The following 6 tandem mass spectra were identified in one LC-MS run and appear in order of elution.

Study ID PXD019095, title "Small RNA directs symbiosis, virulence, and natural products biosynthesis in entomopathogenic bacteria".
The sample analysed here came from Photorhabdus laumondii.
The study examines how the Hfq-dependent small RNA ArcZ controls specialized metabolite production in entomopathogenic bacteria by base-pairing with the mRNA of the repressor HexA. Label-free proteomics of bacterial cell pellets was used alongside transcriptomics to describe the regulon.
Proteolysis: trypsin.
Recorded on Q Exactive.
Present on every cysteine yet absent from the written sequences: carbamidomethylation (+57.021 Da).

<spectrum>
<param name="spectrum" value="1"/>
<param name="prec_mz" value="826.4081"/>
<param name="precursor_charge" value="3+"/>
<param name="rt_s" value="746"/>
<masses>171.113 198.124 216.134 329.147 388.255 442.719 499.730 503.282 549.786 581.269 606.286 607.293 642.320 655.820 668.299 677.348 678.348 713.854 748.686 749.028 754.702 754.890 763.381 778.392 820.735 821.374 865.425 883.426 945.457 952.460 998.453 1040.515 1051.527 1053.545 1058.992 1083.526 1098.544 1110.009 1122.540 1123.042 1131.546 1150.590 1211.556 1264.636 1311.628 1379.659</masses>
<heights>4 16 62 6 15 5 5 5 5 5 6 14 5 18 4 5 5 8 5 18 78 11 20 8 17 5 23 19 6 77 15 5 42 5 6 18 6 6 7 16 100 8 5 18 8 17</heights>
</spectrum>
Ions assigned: y3+ +QLK 388.255, y4+ +D 503.282, y6+ +SS 677.348, y7+ +T 778.392, y8+ +S 865.425, y9+ +S 952.460, y10+ +V 1051.527, y11+ +V 1150.590, y12+ +N 1264.636, y13+ +N(deam) 1379.659, y18++ 945.457, y22++ 1131.546, y22+++ 754.702, b2+ +SK 216.134, b9+ 883.426, b11+ +SK 1098.544, b11++ 549.786, b12++ +N(deam) 607.293, b14++ +NV 713.854, b15++ +V 763.381, y22-H2O++ 1122.540, y22-NH3++ 1123.042, b2-H2O+ 198.124, p-NH3+++ 820.735, N(deam)NV internal 329.147, PSTSHA internal 581.269
Proposed sequence: SKPSTSHASSKN(deam)NVVSSTSSDQLK
How sure: probable
Modified residues: deamidation on N12; Chemical formula: C100H169N31O42; Precursor mass error: -0.7 ppm; Bond coverage: 13 of 23; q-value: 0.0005; Taxon: Photorhabdus laumondii; Order not fixed by the main ion series: S1-K2, P3-S6, H7-S9, S10-K11, Q22-K24

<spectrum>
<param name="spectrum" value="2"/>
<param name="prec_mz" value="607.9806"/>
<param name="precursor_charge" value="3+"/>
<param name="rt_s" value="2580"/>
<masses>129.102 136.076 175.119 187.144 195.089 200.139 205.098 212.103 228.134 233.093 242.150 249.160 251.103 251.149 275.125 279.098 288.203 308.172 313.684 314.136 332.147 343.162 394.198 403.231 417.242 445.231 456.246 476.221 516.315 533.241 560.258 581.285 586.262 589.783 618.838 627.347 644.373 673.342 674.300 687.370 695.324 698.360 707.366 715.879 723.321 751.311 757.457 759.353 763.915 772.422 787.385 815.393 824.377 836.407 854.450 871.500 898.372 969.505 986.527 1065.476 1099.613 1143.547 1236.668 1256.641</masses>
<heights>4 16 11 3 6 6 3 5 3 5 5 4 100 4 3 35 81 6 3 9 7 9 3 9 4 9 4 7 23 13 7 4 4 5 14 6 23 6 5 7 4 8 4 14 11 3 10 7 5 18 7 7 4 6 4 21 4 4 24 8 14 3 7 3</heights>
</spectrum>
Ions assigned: y1+ +R 175.119, y2+ +L 288.203, y3+ +D 403.231, y4+ +L 516.315, y5+ +Q 644.373, y6+ +L 757.457, y7+ +N 871.500, y8+ +N(deam) 986.527, y9+ +L 1099.613, y10+ +H 1236.668, y10++ 618.838, y11++ +H 687.370, y12++ +G 715.879, y13++ +I 772.422, b2+ +DY 279.098, b5+ +IGH 586.262, b6+ +H 723.321, b7+ +L 836.407, b8++ +N(deam) 476.221, b9+ +N 1065.476, b9++ 533.241, b10++ +L 589.783, y5-NH3+ 627.347, y5-H2O++ 313.684, y8-NH3+ 969.505, y12-NH3++ 707.366, y13-NH3++ 763.915, b13-NH3++ 759.353, a2+ 251.103, a6+ 695.324, GH internal 195.089, NL-CO internal 200.139, NL internal 228.134, LQ internal 242.150, HL internal 251.149, HH internal 275.125, IGH internal 308.172, GHH internal 332.147, LN(deam)N internal 343.162, IGHH internal 445.231, LN(deam)NL internal 456.246, imm Y 136.076
Proposed sequence: DYIGHHLN(deam)NLQLDLR
How sure: confident
Modified residues: deamidation on N8; Chemical formula: C80H124N24O25; Precursor mass error: +1.7 ppm; Bond coverage: 13 of 14; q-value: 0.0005; Taxon: Photorhabdus laumondii; Order not fixed by the main ion series: D1-Y2

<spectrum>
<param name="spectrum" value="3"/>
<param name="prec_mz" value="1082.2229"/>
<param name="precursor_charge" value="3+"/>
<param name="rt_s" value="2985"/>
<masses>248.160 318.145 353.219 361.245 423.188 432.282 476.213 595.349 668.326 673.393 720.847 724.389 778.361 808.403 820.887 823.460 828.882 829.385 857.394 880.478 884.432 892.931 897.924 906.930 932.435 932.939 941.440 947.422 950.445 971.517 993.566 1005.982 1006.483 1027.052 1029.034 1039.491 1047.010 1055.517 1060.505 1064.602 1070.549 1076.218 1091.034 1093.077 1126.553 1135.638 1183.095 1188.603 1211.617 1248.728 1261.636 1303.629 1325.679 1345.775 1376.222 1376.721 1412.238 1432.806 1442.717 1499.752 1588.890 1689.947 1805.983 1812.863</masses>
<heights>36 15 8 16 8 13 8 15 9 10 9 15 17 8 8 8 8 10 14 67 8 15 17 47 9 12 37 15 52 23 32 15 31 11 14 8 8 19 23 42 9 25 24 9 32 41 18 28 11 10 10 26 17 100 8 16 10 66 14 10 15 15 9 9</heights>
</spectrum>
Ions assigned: y2+ +TK 248.160, y3+ +I 361.245, y4+ +A 432.282, y5+ +Y 595.349, y6+ +E 724.389, y7+ +V 823.460, y8+ +G 880.478, y9+ +I 993.566, y10+ +A 1064.602, y11+ +A 1135.638, y12+ +L 1248.728, y13+ +P 1345.775, y13++ 673.393, y14+ +S 1432.806, y16+ +GV 1588.890, y17+ +T 1689.947, y19++ +HD 971.517, y20++ +N(deam) 1029.034, y21++ +K 1093.077, y26++ 1376.222, b4+ 423.188, b9+ 947.422, b10+ +L 1060.505, b11+ +K 1188.603, b12+ +N(deam) 1303.629, b13++ +H 720.847, b14++ +D 778.361, b15++ +T 828.882, b16++ +G 857.394, b17+ +V 1812.863, b17++ 906.930, b18++ +S 950.445, b20++ +PL 1055.517, b21++ +A 1091.034, b22++ +A 1126.553, b23++ +I 1183.095, b24++ +G 1211.617, b28++ 1442.717, b3-H2O+ 318.145, b5-H2O+ 476.213, b17-H2O++ 897.924, b18-H2O++ 941.440, b20-NH3++ 1047.010, p-H2O+++ 1076.218, PLAA internal 353.219, b15++ 13C 829.385, y26++ 13C 1376.721
Proposed sequence: ATYSATNTHLKN(deam)HDTGVSPLAAIGVEYAITK
How sure: confident
Modified residues: deamidation on N12; Chemical formula: C143H226N38O48; Precursor mass error: +1.8 ppm; Bond coverage: 23 of 30; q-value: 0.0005; Taxon: Photorhabdus laumondii; Order not fixed by the main ion series: A1-S4, T6-H9, T30-K31

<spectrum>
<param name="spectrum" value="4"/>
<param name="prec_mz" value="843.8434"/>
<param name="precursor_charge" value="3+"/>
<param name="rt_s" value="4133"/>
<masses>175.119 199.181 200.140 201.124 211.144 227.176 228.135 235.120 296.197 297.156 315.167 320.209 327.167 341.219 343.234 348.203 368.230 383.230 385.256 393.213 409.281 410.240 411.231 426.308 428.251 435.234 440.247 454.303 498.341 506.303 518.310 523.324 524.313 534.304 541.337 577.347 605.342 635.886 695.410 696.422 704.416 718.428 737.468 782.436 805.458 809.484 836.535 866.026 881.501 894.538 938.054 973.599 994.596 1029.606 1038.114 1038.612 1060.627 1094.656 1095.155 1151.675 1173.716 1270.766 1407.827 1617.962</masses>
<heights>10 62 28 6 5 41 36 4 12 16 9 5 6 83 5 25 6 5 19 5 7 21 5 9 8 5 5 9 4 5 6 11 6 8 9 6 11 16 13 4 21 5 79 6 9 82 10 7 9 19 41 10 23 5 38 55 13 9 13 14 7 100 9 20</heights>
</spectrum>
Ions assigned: y1+ +R 175.119, y3+ +PL 385.256, y4+ +I 498.341, y7+ +PAA 737.468, y8+ +V 836.535, y9+ +H 973.599, y10+ +S 1060.627, y11+ +L 1173.716, y12+ +P 1270.766, y12++ 635.886, y13+ +H 1407.827, y13++ 704.416, y15+ +PL 1617.962, y15++ 809.484, y16++ +I 866.026, y17++ +G 894.538, y18++ +S 938.054, y19++ +L 994.596, y20++ +S 1038.114, y21++ +L 1094.656, y22++ +N 1151.675, b2+ +LI 227.176, b3+ +N 341.219, b4+ +L 454.303, b5+ +S 541.337, y3-NH3+ 368.230, y13-H2O++ 695.410, y20-NH3++ 1029.606, b5-H2O+ 523.324, b5-NH3+ 524.313, a2+ 199.181, a4+ 426.308, IN-CO internal 200.140, LS internal 201.124, IP internal 211.144, IN internal 228.135, HP internal 235.120, NLS-H2O internal 297.156, NLS internal 315.167, PLH internal 348.203, INLS internal 428.251, HPLS internal 435.234, PLSHV internal 534.304, y20++ 13C 1038.612, y21++ 13C 1095.155
Proposed sequence: LINLSLSGIPLHPLSHVPAAIPLR with an M+1 precursor
How sure: confident
Modified residues: none; Chemical formula: C118H198N32O29; Bond coverage: 18 of 23; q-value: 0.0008; Taxon: Photorhabdus laumondii; Order not fixed by the main ion series: P10-L11, P18-A20, P22-L23

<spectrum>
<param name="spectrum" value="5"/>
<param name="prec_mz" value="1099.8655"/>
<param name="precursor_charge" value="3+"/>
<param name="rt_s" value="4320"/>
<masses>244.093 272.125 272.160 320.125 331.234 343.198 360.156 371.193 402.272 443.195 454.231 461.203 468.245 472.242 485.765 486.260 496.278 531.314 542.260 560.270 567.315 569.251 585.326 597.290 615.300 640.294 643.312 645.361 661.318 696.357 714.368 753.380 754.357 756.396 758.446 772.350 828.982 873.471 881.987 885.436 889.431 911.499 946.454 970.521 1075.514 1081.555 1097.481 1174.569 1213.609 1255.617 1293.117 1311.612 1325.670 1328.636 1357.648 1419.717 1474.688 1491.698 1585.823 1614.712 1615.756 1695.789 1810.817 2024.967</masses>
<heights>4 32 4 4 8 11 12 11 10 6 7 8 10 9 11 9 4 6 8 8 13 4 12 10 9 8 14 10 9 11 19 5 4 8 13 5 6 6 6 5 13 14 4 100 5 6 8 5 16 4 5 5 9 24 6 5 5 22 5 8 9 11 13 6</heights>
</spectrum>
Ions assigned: y3+ +IAK 331.234, y4+ +A 402.272, y5+ +E 531.314, y6+ +N 645.361, y7+ +L 758.446, y8+ +D 873.471, y9+ +P 970.521, y9++ 485.765, y11+ +NE 1213.609, y12+ +D 1328.636, y13+ +Y 1491.698, y15+ +GF 1695.789, y16+ +N(deam) 1810.817, b3+ +AEA 272.125, b4+ +V 371.193, b5+ +T 472.242, b6+ +L 585.326, b7+ +E 714.368, b11+ 1174.569, y10-H2O+ 1081.555, y12-NH3+ 1311.612, b5-H2O+ 454.231, b6-H2O+ 567.315, b7-H2O+ 696.357, b12-H2O+ 1255.617, a4+ 343.198, NE internal 244.093, AVT internal 272.160, N(deam)GF internal 320.125, PFD internal 360.156, PFDT internal 461.203, PFDTV internal 560.270, PDLNE internal 569.251, PDLNEA internal 640.294, PFDTVT internal 661.318, y9++ 13C 486.260
Proposed sequence: AEAVTLEPFDTVTIN(deam)GFYDNEPDLNEAIAK
How sure: probable
Modified residues: deamidation on N15; Chemical formula: C147H221N33O53; Precursor mass error: +4.1 ppm; Bond coverage: 18 of 29; Taxon: Photorhabdus laumondii; Order not fixed by the main ion series: A1-A3, P8-T11, V12-I14, G16-F17, N20-E21, I28-K30

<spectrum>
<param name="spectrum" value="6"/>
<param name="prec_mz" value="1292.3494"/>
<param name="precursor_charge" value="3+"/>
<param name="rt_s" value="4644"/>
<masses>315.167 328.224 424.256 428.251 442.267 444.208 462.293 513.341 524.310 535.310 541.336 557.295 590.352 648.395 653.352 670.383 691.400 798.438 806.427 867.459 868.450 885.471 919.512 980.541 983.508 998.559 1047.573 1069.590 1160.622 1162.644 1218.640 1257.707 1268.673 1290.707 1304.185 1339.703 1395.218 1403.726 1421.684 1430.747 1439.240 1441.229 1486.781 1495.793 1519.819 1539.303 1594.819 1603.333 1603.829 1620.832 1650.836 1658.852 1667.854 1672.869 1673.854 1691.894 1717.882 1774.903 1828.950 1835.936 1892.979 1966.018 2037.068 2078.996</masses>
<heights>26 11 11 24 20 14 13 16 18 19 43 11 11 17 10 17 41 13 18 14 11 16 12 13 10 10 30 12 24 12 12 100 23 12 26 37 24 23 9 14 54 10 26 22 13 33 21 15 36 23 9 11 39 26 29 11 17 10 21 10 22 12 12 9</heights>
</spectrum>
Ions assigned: y4+ 462.293, y6+ +GA 590.352, y7+ +T 691.400, y8+ +D 806.427, y9+ +L 919.512, y11+ +GA 1047.573, y13+ +PI 1257.707, y16+ +GGD 1486.781, y17+ +W 1672.869, y19+ +GV 1828.950, y20+ +H 1966.018, y20++ 983.508, y27++ 1304.185, y29++ +QA 1403.726, y30++ +A 1439.240, y31++ +L 1495.793, y32++ +S 1539.303, y33++ +Q 1603.333, y34++ +E 1667.854, b3+ +LIT 328.224, b4+ +N 442.267, b5+ +V 541.336, b6+ +E 670.383, b7+ +Q 798.438, b8+ +S 885.471, b9+ +L 998.559, b10+ +A 1069.590, y29-NH3++ 1395.218, y34-H2O++ 1658.852, b4-H2O+ 424.256, b5-NH3+ 524.310, b6-NH3+ 653.352, b8-H2O+ 867.459, b8-NH3+ 868.450, b9-H2O+ 980.541, b16-H2O+ 1594.819, a5+ 513.341, TNV internal 315.167, ITNV internal 428.251, TNVE internal 444.208, y33++ 13C 1603.829, y17+ 13C 1673.854
Proposed sequence: LITNVEQSLAQAATN(deam)GLIAHGVWGGDPIGALDTGATLTK
How sure: probable
Modified residues: deamidation on N15; Chemical formula: C170H276N46O57; Precursor mass error: +3.9 ppm; Bond coverage: 20 of 38; Taxon: Photorhabdus laumondii; Order not fixed by the main ion series: L1-T3, Q11-A12, A13-A19, G21-V22, G24-D26, P27-I28, G29-A30, G34-A35, T36-K39